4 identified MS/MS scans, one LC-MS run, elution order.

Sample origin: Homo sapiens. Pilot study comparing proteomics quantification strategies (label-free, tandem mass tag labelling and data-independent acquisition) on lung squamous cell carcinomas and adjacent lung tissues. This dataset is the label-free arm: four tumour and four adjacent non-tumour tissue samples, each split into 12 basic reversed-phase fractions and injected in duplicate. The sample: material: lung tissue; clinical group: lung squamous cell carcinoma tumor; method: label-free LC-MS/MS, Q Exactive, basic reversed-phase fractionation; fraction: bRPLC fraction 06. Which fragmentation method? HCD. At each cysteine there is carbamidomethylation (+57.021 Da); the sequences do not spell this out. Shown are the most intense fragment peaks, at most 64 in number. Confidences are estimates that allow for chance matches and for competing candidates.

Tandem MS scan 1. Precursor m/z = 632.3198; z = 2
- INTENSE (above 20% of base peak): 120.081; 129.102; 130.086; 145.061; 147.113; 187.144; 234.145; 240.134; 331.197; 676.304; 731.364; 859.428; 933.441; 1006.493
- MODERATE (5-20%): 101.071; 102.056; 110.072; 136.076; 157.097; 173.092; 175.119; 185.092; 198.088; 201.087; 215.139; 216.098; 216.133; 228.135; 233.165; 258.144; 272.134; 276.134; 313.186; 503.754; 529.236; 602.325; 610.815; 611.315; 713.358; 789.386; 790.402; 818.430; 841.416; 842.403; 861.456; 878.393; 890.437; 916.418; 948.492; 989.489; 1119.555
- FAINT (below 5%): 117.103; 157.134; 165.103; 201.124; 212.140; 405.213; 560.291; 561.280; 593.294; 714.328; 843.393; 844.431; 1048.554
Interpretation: (+43.01)-TIFQERDPSK, probability 99%
What each peak is: 331.197 y3, 240.134 b2-H2O, 1006.493 y8, 147.113 y1, 129.102 y1-H2O, 933.441 b7, 234.145 y2, 120.081 Imm-F, 130.086 y1-NH3, 859.428 y7, 145.061 b1, 731.364 y6, 258.144 b2, 185.092 int(PS), 602.325 y5, 503.754 y8^2, 313.186 y3-H2O, 916.418 b7-NH3, 842.403 y7-NH3, 216.133 y2-H2O, 101.071 Imm-Q, 841.416 y7-H2O, 529.236 int(QERD), 157.097 int(PS-CO), 276.134 int(FQ), 713.358 y6-H2O, 272.134 int(RD), 102.056 Imm-E, 560.291 y9^2, 405.213 b3, 561.280 int(FQER)

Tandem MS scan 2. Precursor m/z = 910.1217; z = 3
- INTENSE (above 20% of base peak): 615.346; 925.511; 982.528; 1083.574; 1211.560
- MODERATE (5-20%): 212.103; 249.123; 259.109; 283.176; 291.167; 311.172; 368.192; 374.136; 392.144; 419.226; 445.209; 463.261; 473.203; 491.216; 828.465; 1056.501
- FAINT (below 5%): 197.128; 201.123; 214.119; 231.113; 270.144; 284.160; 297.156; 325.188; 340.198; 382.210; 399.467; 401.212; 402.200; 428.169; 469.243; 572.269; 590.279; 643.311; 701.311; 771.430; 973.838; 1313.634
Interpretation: EFDVVEGEKGAEAANVTGPGGVPVQGSK, probability 90%
What each peak is: 615.346 y6, 925.511 y10, 982.528 y11, 1083.574 y12, 374.136 b3-H2O, 419.226 y4, 491.216 b4, 392.144 b3, 463.261 y10^2, 473.203 b4-H2O, 259.109 b2-H2O, 291.167 y3, 828.465 y9, 249.123 a2, 212.103 int(GPG), 311.172 int(PGGV), 572.269 b5-H2O, 469.243 int(PVQGS), 201.123 int(VT), 197.128 int(VP), 325.188 int(PVQ), 701.311 b6-H2O, 402.200 y4-NH3, 771.430 y8, 590.279 b5, 214.119 int(NV), 382.210 int(PVQG), 401.212 y4-H2O

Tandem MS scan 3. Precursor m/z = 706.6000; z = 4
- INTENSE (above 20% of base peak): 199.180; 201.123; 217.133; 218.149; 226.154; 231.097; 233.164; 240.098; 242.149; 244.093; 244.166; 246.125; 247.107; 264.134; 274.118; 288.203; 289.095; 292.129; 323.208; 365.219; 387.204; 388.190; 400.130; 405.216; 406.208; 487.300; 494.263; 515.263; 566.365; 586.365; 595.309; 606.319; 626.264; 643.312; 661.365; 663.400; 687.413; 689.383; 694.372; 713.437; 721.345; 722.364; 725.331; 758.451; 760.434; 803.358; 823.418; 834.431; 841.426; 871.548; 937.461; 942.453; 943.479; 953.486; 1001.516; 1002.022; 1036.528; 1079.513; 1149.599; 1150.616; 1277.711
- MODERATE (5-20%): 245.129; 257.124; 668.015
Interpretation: QYLQQCPFEDHVKLVNEVTEFAK isolated at M+1, probability 90%
What each peak is: 595.309 y5, 264.134 a2, 365.219 y3, 721.345 y18^3, 1002.022 y17^2 M+1, 937.461 y8, 1036.528 y9, 694.372 y6, 1277.711 y11, 1001.516 y17^2, 1149.599 y10, 643.312 b5-H2O, 218.149 y2, 274.118 b2-H2O, 405.216 b3, 388.190 b3-NH3, 515.263 b4-H2O, 823.418 y7, 387.204 b3-H2O, 494.263 y4, 803.358 b6-H2O, 201.123 y2-NH3, 292.129 b2, 943.479 b15^2, 668.015 y17^3

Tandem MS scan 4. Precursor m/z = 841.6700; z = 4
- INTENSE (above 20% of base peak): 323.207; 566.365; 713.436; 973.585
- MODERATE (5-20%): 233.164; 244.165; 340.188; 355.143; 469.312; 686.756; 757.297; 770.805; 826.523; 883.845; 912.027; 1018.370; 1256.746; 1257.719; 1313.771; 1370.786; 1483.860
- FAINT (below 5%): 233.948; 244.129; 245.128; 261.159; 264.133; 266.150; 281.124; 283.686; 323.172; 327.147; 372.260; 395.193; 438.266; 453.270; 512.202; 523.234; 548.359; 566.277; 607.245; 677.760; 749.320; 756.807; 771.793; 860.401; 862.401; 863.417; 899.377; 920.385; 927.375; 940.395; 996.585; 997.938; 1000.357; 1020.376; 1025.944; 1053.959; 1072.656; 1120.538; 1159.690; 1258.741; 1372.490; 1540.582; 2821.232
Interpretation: (+42.01)-ERKCCVECPPCPAPPVAGPSVFLFPPKPK, probability 90%
What each peak is: 566.365 y5, 323.207 int(PPK), 713.436 y6, 973.585 y8, 244.165 y2, 826.523 y7, 1256.746 y11, 355.143 int(CPP), 469.312 y4, 883.845 b14-NH3^2, 1483.860 y14, 233.164 int(FL-CO), 1313.771 y12, 523.234 int(PPCPA), 283.686 y5^2, 372.260 y3, 266.150 int(PAP), 261.159 int(FL), 1072.656 y9, 1025.944 b17^2, 245.128 int(FP), 1159.690 y10